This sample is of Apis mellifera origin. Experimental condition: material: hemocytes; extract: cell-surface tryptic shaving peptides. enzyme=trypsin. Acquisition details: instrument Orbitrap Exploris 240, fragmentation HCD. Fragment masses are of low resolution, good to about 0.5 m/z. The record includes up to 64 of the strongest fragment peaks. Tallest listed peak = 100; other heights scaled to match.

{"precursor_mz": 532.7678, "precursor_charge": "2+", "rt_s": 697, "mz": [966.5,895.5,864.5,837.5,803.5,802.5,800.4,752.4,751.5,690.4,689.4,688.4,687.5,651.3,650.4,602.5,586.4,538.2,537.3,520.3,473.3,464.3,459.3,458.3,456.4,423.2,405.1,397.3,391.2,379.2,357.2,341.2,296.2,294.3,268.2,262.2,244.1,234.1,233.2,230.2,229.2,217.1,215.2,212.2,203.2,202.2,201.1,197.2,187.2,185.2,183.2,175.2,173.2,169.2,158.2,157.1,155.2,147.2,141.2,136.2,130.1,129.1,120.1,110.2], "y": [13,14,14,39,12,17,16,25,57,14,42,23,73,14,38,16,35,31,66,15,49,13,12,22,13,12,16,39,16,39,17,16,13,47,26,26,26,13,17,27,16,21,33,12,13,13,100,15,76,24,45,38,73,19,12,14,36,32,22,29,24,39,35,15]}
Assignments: y1-H2O = 129.1, y1 = 147.2, a2 = 173.2, b2-H2O = 183.2, b2 = 201.1, y2 = 294.3, b3-H2O = 296.2, b4-H2O = 397.3, y3 = 423.2, y4-NH3 = 520.3, y4 = 537.3, y4 isotope = 538.2, y5 = 650.4, y5 isotope = 651.3, y6 = 751.5, y6 isotope = 752.4, y7 = 864.5
ID: EAITINEM(ox)K [99%]
Chemical formula: C44H77N11O17S
Calculated mass: 1063.5220 Da
Explained intensity: 37%
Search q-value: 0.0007
Neutral mass: 1063.521 Da